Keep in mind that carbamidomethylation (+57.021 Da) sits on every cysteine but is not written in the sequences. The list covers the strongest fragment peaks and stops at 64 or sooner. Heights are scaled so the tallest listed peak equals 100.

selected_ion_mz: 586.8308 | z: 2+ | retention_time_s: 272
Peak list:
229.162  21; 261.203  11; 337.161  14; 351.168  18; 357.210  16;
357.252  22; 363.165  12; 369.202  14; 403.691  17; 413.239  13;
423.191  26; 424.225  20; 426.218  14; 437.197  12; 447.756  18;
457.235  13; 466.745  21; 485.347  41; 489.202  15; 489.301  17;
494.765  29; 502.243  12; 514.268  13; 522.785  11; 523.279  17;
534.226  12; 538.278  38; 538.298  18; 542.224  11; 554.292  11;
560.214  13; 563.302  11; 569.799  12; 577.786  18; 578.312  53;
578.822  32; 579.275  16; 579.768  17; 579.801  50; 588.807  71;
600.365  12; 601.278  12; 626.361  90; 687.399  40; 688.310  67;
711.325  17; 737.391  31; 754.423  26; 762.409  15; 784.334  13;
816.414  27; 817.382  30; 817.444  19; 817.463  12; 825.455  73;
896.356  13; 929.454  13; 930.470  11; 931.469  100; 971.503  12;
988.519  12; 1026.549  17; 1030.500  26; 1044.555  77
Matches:
#1 KIDESDKPLK - confident, 99%
Chemical formula: C51H89N13O18 | Calculated mass: 1171.6449 Da | Intensity explained: 32% | Backbone bonds with an ion: 9 of 9 | Stretches of unproven order: none
Identified fragments: y8 (931.469) | y9 (1044.555) | b6 (688.310) | parent-NH3^2+ (578.312) | y4 (485.347) | y6 (687.399) | b7 (816.414) | y3 (357.252) | b9 (1026.549) | b3 (357.210) | b8^2+ (457.235) | y9-NH3^2+ (514.268) | y5 (600.365) | y9^2+ (522.785)

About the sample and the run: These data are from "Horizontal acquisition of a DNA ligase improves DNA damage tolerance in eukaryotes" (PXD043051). The sample under study is from Adineta vaga. Recorded for this sample: material: whole animal soluble protein extract. Digest: trypsin. Measured on timsTOF Pro.